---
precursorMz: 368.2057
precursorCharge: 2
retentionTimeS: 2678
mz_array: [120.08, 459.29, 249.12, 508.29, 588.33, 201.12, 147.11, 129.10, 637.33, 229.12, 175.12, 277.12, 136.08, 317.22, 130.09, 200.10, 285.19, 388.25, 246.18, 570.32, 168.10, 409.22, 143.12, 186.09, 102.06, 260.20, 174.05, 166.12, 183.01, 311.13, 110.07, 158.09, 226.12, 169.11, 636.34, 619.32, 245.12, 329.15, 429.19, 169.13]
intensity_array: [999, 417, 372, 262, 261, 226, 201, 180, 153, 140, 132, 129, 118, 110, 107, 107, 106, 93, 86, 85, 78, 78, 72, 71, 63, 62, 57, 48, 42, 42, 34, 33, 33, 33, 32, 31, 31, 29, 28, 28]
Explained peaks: y1 147.11, y2 260.20, y3 317.22, y4 388.25, y5 459.29, y6 588.33, b2 277.12, y1-18 129.10, y1-17 130.09, y6-18 570.32, a2 249.12, int. AAG 200.10, int. EAAG 329.15, imm(E) 102.06, imm(F) 120.08
Candidates:
- FEAAGLK - firm, 99%
Precursor mass error: +0.8 ppm; Matched intensity: 62%; Bonds covered: 6 of 6; Precursor neutral mass: 734.397 Da

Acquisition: The digesting enzyme was trypsin. Mass spectrometer: Q Exactive HF.